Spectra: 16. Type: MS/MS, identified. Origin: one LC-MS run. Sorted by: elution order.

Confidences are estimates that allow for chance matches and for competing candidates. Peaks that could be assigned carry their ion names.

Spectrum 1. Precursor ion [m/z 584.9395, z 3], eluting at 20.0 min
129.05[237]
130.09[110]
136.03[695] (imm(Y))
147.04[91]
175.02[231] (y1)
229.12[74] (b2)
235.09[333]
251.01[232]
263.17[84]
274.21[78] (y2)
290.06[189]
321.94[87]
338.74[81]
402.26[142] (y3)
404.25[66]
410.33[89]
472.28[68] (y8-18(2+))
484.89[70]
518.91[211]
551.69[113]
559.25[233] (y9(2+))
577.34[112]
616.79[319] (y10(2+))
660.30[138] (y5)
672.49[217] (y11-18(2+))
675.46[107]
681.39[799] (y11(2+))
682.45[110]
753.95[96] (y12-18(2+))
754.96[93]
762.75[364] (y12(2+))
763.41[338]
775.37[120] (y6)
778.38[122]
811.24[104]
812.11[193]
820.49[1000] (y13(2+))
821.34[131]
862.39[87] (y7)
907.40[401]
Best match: (+42.01)-ADYEDRVSDEEKVR - 99%
Theoretical neutral mass: 1751.7962 Da; Error: +0.3 ppm; Protein match: F-actin-capping protein subunit alpha (capza1.L, A0A1L8HF09); Position in protein: 2-15; Taxon: Xenopus laevis

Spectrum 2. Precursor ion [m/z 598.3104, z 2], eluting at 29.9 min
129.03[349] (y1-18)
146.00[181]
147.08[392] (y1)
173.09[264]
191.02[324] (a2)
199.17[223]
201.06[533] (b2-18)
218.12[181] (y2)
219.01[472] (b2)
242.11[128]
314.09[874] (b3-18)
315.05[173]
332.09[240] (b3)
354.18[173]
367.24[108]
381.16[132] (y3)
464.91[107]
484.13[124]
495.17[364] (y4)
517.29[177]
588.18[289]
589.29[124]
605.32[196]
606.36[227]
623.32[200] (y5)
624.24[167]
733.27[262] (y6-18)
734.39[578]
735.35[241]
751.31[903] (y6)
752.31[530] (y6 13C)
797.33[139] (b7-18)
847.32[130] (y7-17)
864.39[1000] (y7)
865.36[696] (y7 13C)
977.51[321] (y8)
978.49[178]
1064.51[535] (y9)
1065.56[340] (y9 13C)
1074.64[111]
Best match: MSIIQQNYAK - 99%
Theoretical neutral mass: 1194.6067 Da; Error: -0.4 ppm

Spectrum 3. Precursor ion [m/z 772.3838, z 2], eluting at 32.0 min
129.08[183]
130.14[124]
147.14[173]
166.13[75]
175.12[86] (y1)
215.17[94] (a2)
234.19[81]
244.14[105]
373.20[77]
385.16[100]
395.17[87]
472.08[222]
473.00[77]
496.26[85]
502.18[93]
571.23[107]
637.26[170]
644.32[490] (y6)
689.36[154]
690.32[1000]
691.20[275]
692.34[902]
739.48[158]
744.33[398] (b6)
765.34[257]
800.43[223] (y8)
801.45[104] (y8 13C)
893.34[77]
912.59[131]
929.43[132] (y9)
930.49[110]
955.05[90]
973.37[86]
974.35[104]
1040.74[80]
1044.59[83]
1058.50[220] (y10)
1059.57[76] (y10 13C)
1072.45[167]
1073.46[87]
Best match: LENEEEGVPSTAIR - 90%
Theoretical neutral mass: 1542.7526 Da; Error: +0.3 ppm

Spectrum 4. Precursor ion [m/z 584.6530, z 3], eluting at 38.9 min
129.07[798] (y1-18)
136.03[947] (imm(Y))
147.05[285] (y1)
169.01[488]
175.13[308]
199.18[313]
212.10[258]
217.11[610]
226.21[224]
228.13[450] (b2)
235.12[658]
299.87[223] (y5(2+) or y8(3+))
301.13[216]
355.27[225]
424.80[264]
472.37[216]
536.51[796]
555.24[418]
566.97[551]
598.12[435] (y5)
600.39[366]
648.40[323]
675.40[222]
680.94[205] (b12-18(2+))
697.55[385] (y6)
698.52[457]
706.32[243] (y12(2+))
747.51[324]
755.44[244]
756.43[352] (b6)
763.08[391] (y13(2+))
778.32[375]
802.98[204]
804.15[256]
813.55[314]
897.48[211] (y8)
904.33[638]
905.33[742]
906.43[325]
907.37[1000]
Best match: VQIDHYVSLVHSQVK - 99%
Theoretical neutral mass: 1750.9366 Da; Error: +0.3 ppm

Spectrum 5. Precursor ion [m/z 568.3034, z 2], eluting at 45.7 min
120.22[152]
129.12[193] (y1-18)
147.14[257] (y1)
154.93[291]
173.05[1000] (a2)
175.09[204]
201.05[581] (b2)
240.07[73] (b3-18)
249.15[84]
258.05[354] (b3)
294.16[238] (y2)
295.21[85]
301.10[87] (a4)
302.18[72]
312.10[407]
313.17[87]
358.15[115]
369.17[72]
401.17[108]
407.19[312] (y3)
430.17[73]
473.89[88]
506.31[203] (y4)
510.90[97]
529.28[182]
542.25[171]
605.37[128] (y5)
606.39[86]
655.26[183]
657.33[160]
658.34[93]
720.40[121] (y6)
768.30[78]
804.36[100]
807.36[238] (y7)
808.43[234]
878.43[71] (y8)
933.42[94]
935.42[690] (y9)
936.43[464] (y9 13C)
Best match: AEGASDVVLFK - 99%
Theoretical neutral mass: 1134.5921 Da; Error: +0.1 ppm

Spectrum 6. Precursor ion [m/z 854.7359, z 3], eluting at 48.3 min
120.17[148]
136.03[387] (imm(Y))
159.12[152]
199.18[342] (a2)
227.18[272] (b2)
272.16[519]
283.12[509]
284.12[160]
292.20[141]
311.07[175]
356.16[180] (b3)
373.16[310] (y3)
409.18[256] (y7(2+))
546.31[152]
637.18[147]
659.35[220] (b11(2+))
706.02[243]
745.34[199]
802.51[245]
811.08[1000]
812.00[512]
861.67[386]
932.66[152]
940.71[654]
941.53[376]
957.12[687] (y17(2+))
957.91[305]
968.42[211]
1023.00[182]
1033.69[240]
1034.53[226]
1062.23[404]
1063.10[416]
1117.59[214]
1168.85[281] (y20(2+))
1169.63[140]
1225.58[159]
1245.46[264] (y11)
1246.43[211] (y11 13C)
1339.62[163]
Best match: ILEYMPVTNQKPDTDEAEDPEK - 90%
Theoretical neutral mass: 2561.1843 Da; Error: +0.6 ppm

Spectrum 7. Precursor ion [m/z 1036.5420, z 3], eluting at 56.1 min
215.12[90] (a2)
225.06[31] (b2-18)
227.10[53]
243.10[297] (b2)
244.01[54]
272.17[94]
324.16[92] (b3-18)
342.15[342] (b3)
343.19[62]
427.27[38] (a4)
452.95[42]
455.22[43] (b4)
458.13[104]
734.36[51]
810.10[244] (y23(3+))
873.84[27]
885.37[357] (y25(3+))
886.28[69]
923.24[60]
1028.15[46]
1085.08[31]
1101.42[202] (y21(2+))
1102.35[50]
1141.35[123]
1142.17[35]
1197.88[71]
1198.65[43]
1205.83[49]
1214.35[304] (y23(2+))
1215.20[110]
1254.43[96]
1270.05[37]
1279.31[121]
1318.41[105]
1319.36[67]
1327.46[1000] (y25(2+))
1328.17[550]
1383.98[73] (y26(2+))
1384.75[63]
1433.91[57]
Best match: EIVIPEPEPSIKGREPSGQEATSTSDLLK - 90%
Theoretical neutral mass: 3106.6034 Da; Error: +0.3 ppm

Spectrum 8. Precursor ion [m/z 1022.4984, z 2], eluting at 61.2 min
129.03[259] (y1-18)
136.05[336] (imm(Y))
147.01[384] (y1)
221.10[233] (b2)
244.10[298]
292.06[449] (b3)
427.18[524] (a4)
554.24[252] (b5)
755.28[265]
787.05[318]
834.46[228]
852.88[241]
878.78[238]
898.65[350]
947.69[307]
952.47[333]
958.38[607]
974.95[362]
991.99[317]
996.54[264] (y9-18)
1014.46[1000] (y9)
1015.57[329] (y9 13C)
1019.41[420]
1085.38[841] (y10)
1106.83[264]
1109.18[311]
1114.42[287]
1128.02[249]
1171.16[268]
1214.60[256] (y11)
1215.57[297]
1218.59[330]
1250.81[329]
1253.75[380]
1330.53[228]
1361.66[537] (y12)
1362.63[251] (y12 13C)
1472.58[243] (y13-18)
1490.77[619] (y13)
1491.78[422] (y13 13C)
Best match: GYAYVEFEAPEEAEKALK - 90%
Theoretical neutral mass: 2042.9837 Da; Error: -0.7 ppm

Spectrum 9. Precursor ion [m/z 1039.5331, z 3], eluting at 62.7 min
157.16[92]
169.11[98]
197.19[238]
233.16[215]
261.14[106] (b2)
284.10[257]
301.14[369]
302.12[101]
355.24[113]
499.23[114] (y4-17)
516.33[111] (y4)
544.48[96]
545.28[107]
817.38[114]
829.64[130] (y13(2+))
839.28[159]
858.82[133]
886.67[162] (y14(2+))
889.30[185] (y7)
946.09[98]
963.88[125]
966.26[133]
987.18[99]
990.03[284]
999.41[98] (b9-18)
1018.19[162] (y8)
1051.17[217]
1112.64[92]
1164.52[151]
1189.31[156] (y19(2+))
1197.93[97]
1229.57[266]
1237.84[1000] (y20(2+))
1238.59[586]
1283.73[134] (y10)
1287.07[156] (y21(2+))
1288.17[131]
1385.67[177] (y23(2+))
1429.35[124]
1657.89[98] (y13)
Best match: FLSPVVPNYDNVNPNYHKEPYLQQLK - 90%
Theoretical neutral mass: 3115.5767 Da; Error: +0.2 ppm; Protein match: Eukaryotic translation initiation factor 3 subunit L (eif3l, Q8AVJ0); Position in protein: 418-443; Taxon: Xenopus laevis

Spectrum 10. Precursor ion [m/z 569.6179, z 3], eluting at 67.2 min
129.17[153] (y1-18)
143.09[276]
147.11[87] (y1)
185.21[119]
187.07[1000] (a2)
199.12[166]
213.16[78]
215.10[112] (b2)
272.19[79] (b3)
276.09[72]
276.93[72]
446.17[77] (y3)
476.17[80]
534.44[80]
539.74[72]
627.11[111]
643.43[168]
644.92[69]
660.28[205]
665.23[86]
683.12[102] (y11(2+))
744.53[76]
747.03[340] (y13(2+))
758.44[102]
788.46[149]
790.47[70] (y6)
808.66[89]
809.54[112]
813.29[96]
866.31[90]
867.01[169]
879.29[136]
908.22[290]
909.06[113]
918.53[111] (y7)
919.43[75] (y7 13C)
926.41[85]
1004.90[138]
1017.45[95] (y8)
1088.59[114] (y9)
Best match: DVGAFEAVKNDDWLK - 99%
Theoretical neutral mass: 1705.8312 Da; Error: +0.4 ppm

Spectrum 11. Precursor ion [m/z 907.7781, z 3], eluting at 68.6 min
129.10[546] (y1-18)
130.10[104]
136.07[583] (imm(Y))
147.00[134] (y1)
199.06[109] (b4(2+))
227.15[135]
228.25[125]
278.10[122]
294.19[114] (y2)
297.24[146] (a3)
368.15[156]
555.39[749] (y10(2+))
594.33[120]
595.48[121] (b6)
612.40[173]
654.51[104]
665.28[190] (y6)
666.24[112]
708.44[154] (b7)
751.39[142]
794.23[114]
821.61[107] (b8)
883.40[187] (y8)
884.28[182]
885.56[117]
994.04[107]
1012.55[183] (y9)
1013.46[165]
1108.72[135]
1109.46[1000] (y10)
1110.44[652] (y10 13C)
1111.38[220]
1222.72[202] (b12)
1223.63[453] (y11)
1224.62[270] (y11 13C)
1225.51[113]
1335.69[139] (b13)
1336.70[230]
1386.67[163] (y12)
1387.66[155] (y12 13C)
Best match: VKPAQALIDNDGLYNPECDTNGVFK - 99%
Theoretical neutral mass: 2720.3116 Da; Error: +0.3 ppm

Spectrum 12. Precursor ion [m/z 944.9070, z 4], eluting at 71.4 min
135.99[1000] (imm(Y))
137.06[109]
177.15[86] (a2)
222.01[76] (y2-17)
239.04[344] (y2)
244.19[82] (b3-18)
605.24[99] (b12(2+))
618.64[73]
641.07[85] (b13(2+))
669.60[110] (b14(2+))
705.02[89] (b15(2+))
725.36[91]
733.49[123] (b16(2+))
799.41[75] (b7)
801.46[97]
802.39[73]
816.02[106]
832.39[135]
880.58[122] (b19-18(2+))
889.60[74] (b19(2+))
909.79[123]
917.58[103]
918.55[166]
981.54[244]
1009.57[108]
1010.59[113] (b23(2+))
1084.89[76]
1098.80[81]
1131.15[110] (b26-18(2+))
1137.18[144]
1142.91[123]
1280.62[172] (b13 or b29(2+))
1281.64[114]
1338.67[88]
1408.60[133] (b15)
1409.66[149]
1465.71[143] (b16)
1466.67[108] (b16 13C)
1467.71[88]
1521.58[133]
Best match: GFGSFRFPAGGQAGAGPSQGAGGGSDGSHFTEEEDDLYG - 90%
Theoretical neutral mass: 3775.6047 Da; Error: -1.5 ppm

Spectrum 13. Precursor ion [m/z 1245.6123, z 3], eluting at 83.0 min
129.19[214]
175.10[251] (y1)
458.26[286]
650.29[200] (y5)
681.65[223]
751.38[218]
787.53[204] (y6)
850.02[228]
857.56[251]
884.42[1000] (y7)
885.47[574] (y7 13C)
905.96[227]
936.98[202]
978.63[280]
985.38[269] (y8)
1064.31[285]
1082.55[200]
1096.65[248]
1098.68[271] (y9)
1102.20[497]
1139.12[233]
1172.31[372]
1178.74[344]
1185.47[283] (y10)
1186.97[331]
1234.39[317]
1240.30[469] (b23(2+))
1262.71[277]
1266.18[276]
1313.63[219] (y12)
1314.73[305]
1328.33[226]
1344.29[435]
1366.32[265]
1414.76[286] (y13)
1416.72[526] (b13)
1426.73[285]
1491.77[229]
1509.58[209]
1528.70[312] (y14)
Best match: GPFTTDSHQNFALSFQLTDVNTGASLTPHQTFVR - 90%
Theoretical neutral mass: 3733.8125 Da; Error: +0.7 ppm

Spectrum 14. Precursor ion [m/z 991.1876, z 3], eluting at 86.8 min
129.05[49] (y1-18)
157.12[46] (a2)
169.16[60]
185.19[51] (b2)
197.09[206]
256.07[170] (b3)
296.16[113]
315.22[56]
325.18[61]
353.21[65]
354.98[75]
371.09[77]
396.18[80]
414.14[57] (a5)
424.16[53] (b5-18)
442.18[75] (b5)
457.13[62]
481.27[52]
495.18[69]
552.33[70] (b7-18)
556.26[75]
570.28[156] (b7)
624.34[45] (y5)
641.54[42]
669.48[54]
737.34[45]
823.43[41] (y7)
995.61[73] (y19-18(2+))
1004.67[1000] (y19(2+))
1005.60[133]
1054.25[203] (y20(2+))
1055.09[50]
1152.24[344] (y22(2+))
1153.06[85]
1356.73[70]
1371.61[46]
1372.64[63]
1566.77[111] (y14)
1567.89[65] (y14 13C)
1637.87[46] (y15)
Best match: AIAVSAGVPVVPGTDAPISCLTEAKEFSNK - 90%
Theoretical neutral mass: 2970.5372 Da; Error: +1.3 ppm; Protein match: Pyruvate carboxylase (pc.L, A0A974D4L2); Position in protein: 157-186; Taxon: Xenopus laevis

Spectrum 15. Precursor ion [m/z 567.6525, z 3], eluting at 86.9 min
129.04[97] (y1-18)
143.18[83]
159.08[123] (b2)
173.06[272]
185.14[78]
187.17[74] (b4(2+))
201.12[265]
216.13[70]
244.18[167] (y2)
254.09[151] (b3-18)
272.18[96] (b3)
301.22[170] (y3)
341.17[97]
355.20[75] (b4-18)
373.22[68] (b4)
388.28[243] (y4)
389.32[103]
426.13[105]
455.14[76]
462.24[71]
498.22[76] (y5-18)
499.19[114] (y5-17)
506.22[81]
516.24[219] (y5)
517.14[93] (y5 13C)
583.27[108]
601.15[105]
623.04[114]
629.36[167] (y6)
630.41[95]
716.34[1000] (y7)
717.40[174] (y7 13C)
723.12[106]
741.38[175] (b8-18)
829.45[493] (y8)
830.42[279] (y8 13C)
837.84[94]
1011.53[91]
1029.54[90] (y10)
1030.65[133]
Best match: GTLTAVESILSLQSGPK - 99%
Theoretical neutral mass: 1699.9356 Da; Error: +0.0 ppm; Protein match: Saccharopine dehydrogenase-like oxidoreductase (MGC84136, Q6GLY0); Position in protein: 172-188; Taxon: Xenopus laevis

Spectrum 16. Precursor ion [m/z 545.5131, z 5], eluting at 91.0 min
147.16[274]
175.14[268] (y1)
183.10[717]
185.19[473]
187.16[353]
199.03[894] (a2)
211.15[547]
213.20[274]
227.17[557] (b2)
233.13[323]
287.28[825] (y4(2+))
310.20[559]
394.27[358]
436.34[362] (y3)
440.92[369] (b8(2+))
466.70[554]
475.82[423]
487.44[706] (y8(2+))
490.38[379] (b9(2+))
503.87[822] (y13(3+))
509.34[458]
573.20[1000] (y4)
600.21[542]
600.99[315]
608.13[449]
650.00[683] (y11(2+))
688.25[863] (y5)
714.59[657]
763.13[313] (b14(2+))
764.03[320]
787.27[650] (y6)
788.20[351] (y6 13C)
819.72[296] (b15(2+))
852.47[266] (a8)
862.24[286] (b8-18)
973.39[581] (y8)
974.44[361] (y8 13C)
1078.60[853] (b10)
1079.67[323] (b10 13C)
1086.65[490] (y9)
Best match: PELAVDRVVVHPLVLLSVVDHFNR - 99%
Theoretical neutral mass: 2722.5283 Da; Error: +0.3 ppm

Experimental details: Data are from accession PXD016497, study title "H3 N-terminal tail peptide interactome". The sample originates from Xenopus laevis. Recorded for this sample: material: egg extract; extract: biotinylated H3.3 N-terminal tail peptide pull-down, streptavidin beads. The proteins had been digested by trypsin. MS/MS on Orbitrap Fusion, fragmentation by HCD. The fragment scans are low resolution (about ±0.5 m/z).